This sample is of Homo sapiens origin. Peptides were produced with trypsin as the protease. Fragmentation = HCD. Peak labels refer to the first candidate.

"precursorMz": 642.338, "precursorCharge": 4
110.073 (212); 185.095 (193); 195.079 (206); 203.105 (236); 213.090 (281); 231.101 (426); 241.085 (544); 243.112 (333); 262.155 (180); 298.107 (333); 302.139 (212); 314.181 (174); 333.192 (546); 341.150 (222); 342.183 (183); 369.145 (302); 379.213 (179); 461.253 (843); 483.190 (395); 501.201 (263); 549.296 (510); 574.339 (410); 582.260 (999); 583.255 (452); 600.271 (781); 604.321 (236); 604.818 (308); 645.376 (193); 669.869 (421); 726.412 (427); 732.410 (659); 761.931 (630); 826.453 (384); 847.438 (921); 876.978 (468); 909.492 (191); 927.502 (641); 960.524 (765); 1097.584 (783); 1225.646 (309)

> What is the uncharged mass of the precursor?
That works out to 2565.323 Da: (m/z − 1.00728) × 4.

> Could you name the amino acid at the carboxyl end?
Arginine, symbol R.

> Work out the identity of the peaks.
110.073 → H immonium
185.095 → int TT-H2O
203.105 → int TT
231.101 → a2
241.085 → b2-H2O
243.112 → int GAN
262.155 → y2
298.107 → b3-H2O
302.139 → int TEA
333.192 → y3
342.183 → int GANV
369.145 → b4-H2O
379.213 → int LQH
461.253 → y4
483.190 → b5-H2O
501.201 → b5
549.296 → y10(2+)
574.339 → y5
582.260 → b6-H2O
600.271 → b6
604.321 → y11-H2O(2+)
604.818 → y11-NH3(2+)
645.376 → y6
669.869 → y12(2+)
726.412 → y13(2+)
732.410 → y7
761.931 → y14(2+)
826.453 → y15(2+)
847.438 → y8
876.978 → y16(2+)
927.502 → y17(2+)
960.524 → y9
1097.584 → y10
1225.646 → y11

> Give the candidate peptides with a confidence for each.
EEGANVLTTEALLQHLDSALQASR (prob. 99%)

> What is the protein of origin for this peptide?
Protein patched homolog 1 (PTCH1, Q13635), residues 164 to 187.

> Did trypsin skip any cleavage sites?
The peptide contains none.

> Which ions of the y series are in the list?
y2, y3, y4, y5, y6, y7, y8, y9, y10, y11, y12, y13, y14, y15, y16 and y17.

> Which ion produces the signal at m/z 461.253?
The signal at m/z 461.253 corresponds to y4, namely the last 4 residues (QASR), charge 1+.